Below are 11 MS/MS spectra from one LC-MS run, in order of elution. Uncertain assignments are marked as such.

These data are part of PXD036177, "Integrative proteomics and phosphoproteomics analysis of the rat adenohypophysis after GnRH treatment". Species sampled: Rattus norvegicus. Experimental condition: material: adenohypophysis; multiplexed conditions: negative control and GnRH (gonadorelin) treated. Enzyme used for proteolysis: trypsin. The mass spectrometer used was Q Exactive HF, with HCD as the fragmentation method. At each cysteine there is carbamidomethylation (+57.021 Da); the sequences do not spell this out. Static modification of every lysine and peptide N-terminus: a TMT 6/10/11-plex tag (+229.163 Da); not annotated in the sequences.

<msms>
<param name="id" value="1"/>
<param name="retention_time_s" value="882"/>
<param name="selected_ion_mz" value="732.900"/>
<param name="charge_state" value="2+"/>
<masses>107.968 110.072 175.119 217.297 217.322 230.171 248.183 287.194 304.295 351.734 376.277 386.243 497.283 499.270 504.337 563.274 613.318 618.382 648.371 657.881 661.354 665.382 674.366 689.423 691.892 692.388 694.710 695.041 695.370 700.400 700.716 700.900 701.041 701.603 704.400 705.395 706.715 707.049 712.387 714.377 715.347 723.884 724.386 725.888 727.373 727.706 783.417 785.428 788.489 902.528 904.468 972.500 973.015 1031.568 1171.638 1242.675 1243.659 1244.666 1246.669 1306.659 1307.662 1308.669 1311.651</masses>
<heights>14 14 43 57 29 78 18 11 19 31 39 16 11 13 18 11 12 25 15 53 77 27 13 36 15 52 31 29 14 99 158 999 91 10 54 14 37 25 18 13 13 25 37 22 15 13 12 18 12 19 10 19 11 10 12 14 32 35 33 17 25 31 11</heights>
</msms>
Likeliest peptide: GM[+15.9949]ENVANQK, probability 0.90
Calculated monoisotopic mass: 1463.7808 Da
Intensity explained: 48%
Bonds covered: 8 of 8
Specificity: one end was not made by the enzyme
Ion assignments: y1 376.277, y2 504.337, y3 618.382, y4 689.423, y5 788.489, y6 902.528, y7 1031.568, b1 287.194, b3 563.274, b4-64 613.318, b5-64 712.387, precursor-64^2 700.900, precursor-17^2 724.386, tag ion 230.171

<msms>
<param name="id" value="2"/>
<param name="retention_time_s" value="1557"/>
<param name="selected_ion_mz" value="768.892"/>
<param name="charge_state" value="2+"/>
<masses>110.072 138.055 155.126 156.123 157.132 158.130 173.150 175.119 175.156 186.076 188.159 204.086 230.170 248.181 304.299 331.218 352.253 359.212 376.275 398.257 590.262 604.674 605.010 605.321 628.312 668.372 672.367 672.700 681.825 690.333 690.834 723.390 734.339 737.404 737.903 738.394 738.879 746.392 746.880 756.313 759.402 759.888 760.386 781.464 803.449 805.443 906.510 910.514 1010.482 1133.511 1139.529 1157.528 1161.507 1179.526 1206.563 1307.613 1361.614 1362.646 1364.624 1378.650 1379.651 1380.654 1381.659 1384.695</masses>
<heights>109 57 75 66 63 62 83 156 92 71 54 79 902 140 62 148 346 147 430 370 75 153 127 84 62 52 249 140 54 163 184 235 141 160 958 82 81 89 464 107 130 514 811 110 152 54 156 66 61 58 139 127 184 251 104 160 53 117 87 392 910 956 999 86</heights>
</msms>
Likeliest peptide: TNCELYEK with a sodium ion in place of a proton (+21.982 Da); the site is not settled, probability 0.35
Ion assignments: y1 376.275, y4 803.449, y7 1206.563, b1 331.218, b4 734.339, b6 1010.482, b7 1161.507, a7 1133.511, precursor-18^2 759.888, tag ion 230.170, precursor-18^2+i 760.386

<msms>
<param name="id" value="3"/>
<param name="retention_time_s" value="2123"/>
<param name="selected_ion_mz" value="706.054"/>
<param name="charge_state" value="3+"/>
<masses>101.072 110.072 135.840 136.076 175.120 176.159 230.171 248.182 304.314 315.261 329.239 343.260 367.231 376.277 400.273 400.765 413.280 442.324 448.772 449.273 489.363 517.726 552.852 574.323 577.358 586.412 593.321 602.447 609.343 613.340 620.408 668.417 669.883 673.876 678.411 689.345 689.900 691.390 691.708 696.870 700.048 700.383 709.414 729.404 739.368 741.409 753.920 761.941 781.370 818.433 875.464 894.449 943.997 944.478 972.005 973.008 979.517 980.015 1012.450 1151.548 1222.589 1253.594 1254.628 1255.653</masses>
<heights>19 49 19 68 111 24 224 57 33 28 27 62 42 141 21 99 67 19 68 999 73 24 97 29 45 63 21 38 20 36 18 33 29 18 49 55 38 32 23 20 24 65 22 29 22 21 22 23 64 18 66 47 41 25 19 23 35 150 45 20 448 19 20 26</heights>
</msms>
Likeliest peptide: HNEETGDNVGPLIIK, carrying a sodium ion in place of a proton (+21.982 Da) at an undetermined site, probability 0.65
Ion assignments: y1 376.277, y2 489.363, y3 602.447, y11^2 678.411, y12^2 753.920, y13^2 818.433, y14^2 875.464, b1 367.231, b7^2 517.726, precursor-18^3 700.048, precursor-17^3 700.383, imm H 110.072, tag ion 230.171

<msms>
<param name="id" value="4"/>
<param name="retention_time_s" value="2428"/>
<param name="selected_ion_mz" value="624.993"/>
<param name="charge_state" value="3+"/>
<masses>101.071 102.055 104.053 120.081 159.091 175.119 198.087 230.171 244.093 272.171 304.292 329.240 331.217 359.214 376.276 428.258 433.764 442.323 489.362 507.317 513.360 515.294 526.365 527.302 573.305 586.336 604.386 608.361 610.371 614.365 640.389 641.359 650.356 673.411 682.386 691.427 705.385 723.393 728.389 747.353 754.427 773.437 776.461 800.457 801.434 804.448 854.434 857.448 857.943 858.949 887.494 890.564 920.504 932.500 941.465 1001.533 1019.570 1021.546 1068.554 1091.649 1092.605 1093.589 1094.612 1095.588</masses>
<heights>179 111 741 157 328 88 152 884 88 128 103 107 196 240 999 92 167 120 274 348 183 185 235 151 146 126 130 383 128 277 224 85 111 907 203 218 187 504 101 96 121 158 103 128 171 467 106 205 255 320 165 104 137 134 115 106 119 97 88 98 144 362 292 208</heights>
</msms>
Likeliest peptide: VISSGMQSMDTMK, probability 0.99
Calculated monoisotopic mass: 1871.9561 Da
Intensity explained: 45%
Bonds covered: 10 of 12
Specificity: one end was not made by the enzyme
Ion assignments: y1 376.276, y2 507.317, y3 608.361, y4 723.393, y5 854.434, y6 941.465, b1 329.240, b2 442.323, b5 673.411, b6 804.448, b7 932.500, y4-18 705.385, b8-18 1001.533, a6 776.461, imm Q 101.071, imm M 104.053, tag ion 230.171

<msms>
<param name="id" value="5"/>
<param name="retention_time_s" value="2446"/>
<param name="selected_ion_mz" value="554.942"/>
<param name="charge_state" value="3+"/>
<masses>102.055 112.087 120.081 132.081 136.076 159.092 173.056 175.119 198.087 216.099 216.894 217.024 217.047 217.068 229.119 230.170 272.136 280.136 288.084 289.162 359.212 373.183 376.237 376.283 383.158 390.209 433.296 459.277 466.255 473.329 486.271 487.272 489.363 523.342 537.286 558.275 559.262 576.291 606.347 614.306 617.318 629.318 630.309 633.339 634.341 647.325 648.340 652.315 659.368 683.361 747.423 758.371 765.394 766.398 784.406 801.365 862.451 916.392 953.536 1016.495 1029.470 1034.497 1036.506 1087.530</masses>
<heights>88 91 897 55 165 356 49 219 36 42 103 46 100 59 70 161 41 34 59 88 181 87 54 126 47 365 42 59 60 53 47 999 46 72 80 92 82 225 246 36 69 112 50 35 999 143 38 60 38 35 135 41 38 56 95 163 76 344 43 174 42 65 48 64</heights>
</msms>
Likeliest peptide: EQFLDGD[-18.0106]AWTNR, probability 0.85
Calculated monoisotopic mass: 1661.8001 Da
Intensity explained: 79%
Bonds covered: 10 of 11
Ion assignments: y1 175.119, y2 289.162, y3 390.209, y4 576.291, y5 647.325, y7 801.365, y8 916.392, y9 1029.470, b1 359.212, b2 487.272, b3 634.341, b4 747.423, b5 862.451, b7 1016.495, b8 1087.530, y2-17 272.136, y3-17 373.183, y4-18 558.275, y4-17 559.262, y4-17^2 280.136, y5-18 629.318, y5-17 630.309, b3-17 617.318, a2 459.277, a3 606.347, internal DG 173.056, internal TN-18 198.087, internal TN 216.099, internal LD 229.119, internal LDGD[-18.0106] 383.158, imm E 102.055, imm R-17 112.087, imm F 120.081, imm W 159.092, tag ion 230.170

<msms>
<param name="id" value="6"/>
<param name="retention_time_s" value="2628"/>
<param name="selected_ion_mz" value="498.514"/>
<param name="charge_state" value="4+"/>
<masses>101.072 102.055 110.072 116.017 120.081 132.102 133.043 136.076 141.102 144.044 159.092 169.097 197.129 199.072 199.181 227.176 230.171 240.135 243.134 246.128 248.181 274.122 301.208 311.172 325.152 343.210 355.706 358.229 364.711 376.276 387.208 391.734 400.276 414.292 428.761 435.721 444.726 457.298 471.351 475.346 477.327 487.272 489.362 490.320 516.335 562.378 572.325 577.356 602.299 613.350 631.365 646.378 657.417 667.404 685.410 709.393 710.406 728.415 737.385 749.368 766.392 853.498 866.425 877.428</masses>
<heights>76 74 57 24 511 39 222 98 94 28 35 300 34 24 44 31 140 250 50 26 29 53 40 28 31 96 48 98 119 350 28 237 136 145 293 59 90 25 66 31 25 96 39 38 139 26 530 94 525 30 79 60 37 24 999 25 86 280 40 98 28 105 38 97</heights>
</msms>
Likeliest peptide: QEDFQLLCPDGT[-18.0106]K, probability 0.65 or QEDFQLLCPD[-18.0106]GTK, probability 0.15
Ion assignments, assuming the first: y1 376.276, y3 516.335, y4 631.365, y5 728.415, y5^2 364.711, y6^2 444.726, b1 358.229, b2 487.272, b3 602.299, b4 749.368, b5 877.428, y4-18 613.350, y5-18 710.406, y5-18^2 355.706, y6-18^2 435.721, internal LLC 387.208, imm Q 101.072, imm E 102.055, imm F 120.081, imm C(cam) 133.043, tag ion 230.171

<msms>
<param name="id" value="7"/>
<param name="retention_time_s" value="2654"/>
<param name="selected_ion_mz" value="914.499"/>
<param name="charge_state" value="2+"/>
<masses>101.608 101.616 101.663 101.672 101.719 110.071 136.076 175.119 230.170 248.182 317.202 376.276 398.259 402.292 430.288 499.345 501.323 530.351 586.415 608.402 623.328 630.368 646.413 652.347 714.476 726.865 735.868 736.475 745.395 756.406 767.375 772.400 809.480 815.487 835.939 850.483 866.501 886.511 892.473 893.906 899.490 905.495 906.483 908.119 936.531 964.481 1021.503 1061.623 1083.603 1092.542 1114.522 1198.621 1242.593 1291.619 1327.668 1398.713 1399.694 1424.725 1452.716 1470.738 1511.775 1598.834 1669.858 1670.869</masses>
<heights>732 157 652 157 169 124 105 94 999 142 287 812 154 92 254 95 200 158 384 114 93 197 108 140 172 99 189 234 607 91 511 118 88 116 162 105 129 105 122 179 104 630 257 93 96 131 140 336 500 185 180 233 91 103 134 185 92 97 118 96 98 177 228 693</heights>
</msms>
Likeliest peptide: SLAEDFAEQPIK, carrying a sodium ion in place of a proton (+21.982 Da) at an undetermined site, probability 0.90
Ion assignments: y1 376.276, y3 586.415, y4 714.476, y6 936.531, y7 1083.603, y8 1198.621, y9 1327.668, y10 1398.713, y11 1511.775, y11^2 756.406, b1 317.202, b2 430.288, b3 501.323, b4 630.368, b5 745.395, b6 892.473, b8 1114.522, b9 1242.593, b11 1452.716, a2 402.292, a11 1424.725, precursor-18^2 905.495, tag ion 230.170

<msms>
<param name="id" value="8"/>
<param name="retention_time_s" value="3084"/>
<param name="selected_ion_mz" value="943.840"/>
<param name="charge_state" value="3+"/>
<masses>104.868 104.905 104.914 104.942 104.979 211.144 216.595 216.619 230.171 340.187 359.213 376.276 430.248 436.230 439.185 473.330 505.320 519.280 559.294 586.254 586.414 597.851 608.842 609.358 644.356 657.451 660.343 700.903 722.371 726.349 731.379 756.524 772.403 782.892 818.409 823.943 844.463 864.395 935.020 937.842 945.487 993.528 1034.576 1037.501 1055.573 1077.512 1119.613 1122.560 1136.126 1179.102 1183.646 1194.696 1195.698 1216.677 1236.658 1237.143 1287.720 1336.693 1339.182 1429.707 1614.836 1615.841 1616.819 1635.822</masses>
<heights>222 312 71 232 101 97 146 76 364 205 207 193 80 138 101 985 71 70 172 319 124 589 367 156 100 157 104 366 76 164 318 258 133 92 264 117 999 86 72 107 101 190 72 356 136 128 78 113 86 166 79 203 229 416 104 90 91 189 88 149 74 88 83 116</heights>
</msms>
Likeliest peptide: EAETALPIEMDLAPPEDVALPK with a sodium ion in place of a proton (+21.982 Da); the site is not settled, probability 0.90
Ion assignments: y1 376.276, y2 473.330, y3 586.414, y4 657.451, y5 756.524, y9 1216.677, y9^2 608.842, y10 1287.720, y10^2 644.356, y11^2 700.903, y13^2 823.943, y16^2 993.528, b1 359.213, b2 430.248, b3 559.294, b4 660.343, b5 731.379, b6 844.463, b9 1183.646, b11 1429.707, precursor-18^3 937.842, internal LP 211.144, internal PIE 340.187, internal PIEMD 586.254, tag ion 230.171

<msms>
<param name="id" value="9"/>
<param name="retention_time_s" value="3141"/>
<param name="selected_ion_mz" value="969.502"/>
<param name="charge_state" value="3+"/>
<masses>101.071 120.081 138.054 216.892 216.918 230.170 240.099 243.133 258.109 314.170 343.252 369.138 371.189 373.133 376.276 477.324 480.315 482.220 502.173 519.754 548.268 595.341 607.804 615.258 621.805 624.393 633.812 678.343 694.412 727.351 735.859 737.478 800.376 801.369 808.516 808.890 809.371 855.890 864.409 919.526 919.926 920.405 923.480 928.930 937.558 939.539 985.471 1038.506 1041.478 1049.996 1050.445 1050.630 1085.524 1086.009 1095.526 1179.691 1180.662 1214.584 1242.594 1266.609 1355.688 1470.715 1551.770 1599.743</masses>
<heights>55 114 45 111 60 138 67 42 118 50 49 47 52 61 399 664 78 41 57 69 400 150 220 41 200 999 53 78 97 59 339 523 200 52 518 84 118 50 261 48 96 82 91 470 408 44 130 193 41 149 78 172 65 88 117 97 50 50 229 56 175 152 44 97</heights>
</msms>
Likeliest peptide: LHDVNN[+0.9840]DGFLDEQELEALFTK, probability 0.60 or LHDVN[+0.9840]NDGFLDEQELEALFTK, probability 0.40
Ion assignments, assuming the first: y1 376.276, y2 477.324, y3 624.393, y4 737.478, y5 808.516, y6 937.558, y7 1050.630, y8 1179.691, b1 343.252, b2 480.315, b3 595.341, b4 694.412, b6 923.480, b7 1038.506, b7^2 519.754, b8 1095.526, b8^2 548.268, b9 1242.594, b9^2 621.805, b10 1355.688, b10^2 678.343, b11 1470.715, b11^2 735.859, b12 1599.743, b12^2 800.376, b13^2 864.409, b14^2 928.930, b15^2 985.471, b16^2 1049.996, b17^2 1085.524, b11-17^2 727.351, b13-17^2 855.890, b14-18^2 919.926, b14-17^2 920.405, b16-17^2 1041.478, internal EQ-18 240.099, internal EL 243.133, internal EQ 258.109, internal LEA 314.170, internal DEQ 373.133, imm Q 101.071, imm F 120.081, tag ion 230.170

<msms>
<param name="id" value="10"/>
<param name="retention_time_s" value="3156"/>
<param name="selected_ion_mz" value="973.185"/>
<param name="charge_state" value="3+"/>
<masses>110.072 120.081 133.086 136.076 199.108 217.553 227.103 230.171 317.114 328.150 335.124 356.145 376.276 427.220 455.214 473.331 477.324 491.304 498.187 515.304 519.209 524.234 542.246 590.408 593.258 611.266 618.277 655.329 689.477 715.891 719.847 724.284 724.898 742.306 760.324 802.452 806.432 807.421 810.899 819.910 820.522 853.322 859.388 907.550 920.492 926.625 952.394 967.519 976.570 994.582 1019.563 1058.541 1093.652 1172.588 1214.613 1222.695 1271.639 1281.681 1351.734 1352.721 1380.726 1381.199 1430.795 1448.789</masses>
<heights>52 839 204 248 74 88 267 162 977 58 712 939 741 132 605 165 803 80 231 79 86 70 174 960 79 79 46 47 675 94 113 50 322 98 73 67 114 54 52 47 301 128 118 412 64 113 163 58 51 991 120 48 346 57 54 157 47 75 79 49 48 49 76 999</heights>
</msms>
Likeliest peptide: INVLAAQYQSLLNSYGEPVDDK + a sodium ion in place of a proton (+21.982 Da) (site open), probability 0.25 or M[+15.9949]DKTAGSVRGGDEVYLLCDK, probability 0.05
Ion assignments, assuming the first: y1 376.276, y2 491.304, y5 802.452, b11 1430.795, y19-18^2 1172.588, precursor-17^3 967.519, imm Y 136.076, tag ion 230.171

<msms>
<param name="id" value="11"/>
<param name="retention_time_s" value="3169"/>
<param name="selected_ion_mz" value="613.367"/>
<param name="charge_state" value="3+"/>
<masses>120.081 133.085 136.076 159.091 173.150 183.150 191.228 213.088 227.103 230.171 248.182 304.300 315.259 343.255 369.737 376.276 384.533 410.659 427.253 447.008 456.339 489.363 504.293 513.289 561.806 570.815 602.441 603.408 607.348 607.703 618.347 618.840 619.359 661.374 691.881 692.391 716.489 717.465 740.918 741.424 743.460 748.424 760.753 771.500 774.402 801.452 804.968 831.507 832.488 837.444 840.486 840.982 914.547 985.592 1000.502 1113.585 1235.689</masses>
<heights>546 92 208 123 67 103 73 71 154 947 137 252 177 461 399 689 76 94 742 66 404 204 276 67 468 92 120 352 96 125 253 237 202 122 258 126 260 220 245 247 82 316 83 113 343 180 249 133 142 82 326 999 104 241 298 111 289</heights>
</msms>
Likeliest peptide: LLFPAVDDNLLK, carrying a sodium ion in place of a proton (+21.982 Da) at an undetermined site, probability 0.90
Ion assignments: y1 376.276, y2 489.363, y3 602.441, y4 716.489, y5^2 427.253, y9 1235.689, y9^2 618.347, y10^2 691.881, y11^2 748.424, b1 343.255, b2 456.339, b3 603.408, b5 771.500, b7 985.592, a1 315.259, imm F 120.081, tag ion 230.171